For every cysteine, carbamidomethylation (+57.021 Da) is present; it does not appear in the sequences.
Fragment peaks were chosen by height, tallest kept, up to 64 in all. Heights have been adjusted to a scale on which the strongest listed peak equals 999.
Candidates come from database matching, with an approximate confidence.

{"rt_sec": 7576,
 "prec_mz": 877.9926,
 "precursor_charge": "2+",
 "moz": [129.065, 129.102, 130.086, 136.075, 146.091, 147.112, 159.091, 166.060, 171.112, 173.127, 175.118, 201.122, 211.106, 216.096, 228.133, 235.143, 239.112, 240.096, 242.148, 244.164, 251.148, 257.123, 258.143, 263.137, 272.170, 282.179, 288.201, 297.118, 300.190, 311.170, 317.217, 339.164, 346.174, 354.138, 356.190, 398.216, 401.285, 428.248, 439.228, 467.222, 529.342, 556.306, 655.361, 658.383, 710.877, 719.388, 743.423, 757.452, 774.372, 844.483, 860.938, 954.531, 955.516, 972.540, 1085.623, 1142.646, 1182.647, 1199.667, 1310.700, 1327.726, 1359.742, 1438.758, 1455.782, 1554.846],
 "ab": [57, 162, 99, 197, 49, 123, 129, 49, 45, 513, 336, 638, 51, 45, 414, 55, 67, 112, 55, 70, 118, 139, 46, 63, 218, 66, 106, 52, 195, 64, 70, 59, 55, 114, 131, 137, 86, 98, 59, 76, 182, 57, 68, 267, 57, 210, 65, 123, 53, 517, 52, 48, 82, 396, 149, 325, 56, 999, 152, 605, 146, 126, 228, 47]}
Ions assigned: 1199.667 y11+, 201.122 b2+, 1327.726 y12+, 844.483 y7+, 173.127 a2+, 228.133 int VQ, 972.540 y8+, 175.118 y1+, 1142.646 y10+, 658.383 y5+, 1455.782 y13+, 719.388 y13-H2O++, 300.190 b3+, 529.342 y4+, 1310.700 y12-NH3+, 1085.623 y9+, 257.123 int QQ, 356.190 int VQQ, 1438.758 y13-NH3+, 757.452 y6+, 288.201 y2+, 428.248 b4+, 401.285 y3+, 955.516 y8-NH3+, 655.361 y12-H2O++, 282.179 b3-H2O+, 556.306 b5+, 1182.647 y11-NH3+, 242.148 int LQ, 954.531 y8-H2O+, 1554.846 y14+, 171.112 int GL, 216.096 int QS
Proposed peptide: SIVQQGGLQSVEQLIR
Confidence: confident
Modified residues: none; Precursor mass error: +1.1 ppm; Explained intensity: 73%; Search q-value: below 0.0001; Protein: Programmed cell death 6-interacting protein (pdcd6ip, A0A671U1Q6); Observed mass: 1753.971 Da; Stretches of unproven order: S1-I2

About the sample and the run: The sample was sourced from Sparus aurata. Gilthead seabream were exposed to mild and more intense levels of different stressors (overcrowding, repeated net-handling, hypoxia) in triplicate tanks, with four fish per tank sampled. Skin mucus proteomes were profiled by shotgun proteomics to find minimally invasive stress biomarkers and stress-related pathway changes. Recorded for this sample: material: skin mucus; treatment: hypoxia. Digested with trypsin. Which instrument? Q Exactive.